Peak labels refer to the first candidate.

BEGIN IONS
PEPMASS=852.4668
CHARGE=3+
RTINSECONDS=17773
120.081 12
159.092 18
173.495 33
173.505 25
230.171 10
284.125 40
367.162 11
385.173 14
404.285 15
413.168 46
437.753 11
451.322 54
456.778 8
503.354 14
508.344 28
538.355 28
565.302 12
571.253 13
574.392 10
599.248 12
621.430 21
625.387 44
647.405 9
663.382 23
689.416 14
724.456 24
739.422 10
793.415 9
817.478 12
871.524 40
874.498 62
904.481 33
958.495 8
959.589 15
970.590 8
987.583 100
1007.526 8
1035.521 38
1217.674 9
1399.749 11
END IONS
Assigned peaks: F immonium 120.081 | W immonium 159.092 | int(PGE) 284.125 | b1 404.285 | int(PGEE) 413.168 | y1 451.322 | b2 503.354 | y2 538.355 | b3 574.392 | int(PGEEW) 599.248 | y3 625.387 | b4 689.416 | y4 724.456 | b6 817.478 | y5 871.524 | b7 874.498 | a8 959.589 | y6 970.590 | b8 987.583 | b12 1399.749
ID: (+304.21)-VVADGAGLPGEEWVFVSSK(+304.21)
Assignment confidence: 90%
Mods: a TMTpro tag on the N-terminus and a TMTpro tag on K19
Matched intensity: 64%
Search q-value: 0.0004
Source protein: GDP-L-fucose synthase (Gfus, P23591)
Residues: 26-44
Measured neutral mass: 2554.379 Da

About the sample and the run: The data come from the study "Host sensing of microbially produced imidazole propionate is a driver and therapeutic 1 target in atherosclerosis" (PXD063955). The specimen is from Mus musculus. The protein sample was treated with trypsin for digestion. The fragmentation method was HCD, and the measurements were made on Orbitrap Fusion.